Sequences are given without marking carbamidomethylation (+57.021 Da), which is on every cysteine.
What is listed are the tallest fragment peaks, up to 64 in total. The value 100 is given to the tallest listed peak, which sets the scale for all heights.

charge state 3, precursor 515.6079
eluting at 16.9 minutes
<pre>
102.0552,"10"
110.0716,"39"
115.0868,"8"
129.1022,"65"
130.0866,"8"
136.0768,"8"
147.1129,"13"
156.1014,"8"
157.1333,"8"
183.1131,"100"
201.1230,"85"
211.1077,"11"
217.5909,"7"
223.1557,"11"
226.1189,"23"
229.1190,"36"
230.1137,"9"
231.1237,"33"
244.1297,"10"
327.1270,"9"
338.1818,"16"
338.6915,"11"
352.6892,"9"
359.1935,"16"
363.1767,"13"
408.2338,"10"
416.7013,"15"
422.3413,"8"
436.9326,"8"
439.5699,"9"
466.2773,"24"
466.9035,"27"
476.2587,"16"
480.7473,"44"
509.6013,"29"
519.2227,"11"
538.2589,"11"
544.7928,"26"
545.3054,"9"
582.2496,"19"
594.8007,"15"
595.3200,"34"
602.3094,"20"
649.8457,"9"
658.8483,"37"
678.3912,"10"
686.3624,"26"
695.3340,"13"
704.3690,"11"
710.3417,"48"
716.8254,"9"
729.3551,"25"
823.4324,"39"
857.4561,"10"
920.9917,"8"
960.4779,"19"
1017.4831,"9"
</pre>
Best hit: EVLDKHIDEYRK [high, 99%]
Elemental formula: C68H109N19O22; Calculated mass: 1543.7995 Da; Precursor error: +1.6 ppm; Intensity explained: 55%; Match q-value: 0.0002; Protein match: Apolipoprotein A-I (APOA1, B5XBH3); Protein positions: 126-137; Protein's organism: Salmo salar; Neutral mass: 1543.802 Da; Order taken from the database: E1-V2, Y10-R11
Fragment assignments: 102.0552 is a1+ | 110.0716 is Imm-H | 129.1022 is y1-H2O+ | 130.0866 is y1-NH3+ | 136.0768 is Imm-Y | 147.1129 is y1+ | 201.1230 is a2+ | 211.1077 is b2-H2O+ | 229.1190 is b2+ | 244.1297 is internal DK | 352.6892 is b6-H2O++ | 439.5699 is y10+++ | 466.2773 is y3+ | 480.7473 is y7++ | 509.6013 is precursor-H2O+++ | 544.7928 is y8++ | 595.3200 is y4+ | 602.3094 is y9++ | 649.8457 is y10-H2O++ | 658.8483 is y10++ | 704.3690 is b6-H2O+ | 710.3417 is y5+ | 823.4324 is y6+ | 960.4779 is y7+
Another precursor seems to contribute: IDTQACKPLCPDK (3+, m/z 515.92): 359.1935 is y3+ | 519.2227 is y4+ | 729.3551 is y6+ | 857.4561 is y7+ | 1017.4831 is y8+

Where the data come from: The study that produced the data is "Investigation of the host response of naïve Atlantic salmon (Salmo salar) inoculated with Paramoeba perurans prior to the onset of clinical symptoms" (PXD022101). Sample species: Salmo salar. The peptides come from proteins digested with trypsin. Mass spectrometer Q Exactive, fragmentation HCD.